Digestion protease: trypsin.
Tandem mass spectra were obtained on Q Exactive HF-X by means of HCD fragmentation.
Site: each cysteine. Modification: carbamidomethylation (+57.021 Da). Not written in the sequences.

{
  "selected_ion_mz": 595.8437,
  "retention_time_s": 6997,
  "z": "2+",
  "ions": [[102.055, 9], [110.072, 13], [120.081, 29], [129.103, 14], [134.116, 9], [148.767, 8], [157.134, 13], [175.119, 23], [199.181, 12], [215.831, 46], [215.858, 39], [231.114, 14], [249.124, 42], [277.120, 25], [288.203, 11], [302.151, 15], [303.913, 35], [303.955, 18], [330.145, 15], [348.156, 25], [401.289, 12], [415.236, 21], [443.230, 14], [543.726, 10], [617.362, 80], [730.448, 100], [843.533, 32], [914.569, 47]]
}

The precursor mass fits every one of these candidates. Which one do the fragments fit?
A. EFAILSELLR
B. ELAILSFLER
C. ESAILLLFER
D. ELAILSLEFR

A fits best. Per candidate, the matched b and y ions number 9 for A, 1 for B, 1 for C and 1 for D.

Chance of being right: 0.99
Ion assignments: 102.055 [a1+]; 120.081 [imm F]; 175.119 [y1+]; 249.124 [a2+]; 277.120 [b2+]; 288.203 [y2+]; 330.145 [b3-H2O+]; 348.156 [b3+]; 401.289 [y3+]; 443.230 [b4-H2O+]; 617.362 [y5+]; 730.448 [y6+]; 843.533 [y7+]; 914.569 [y8+]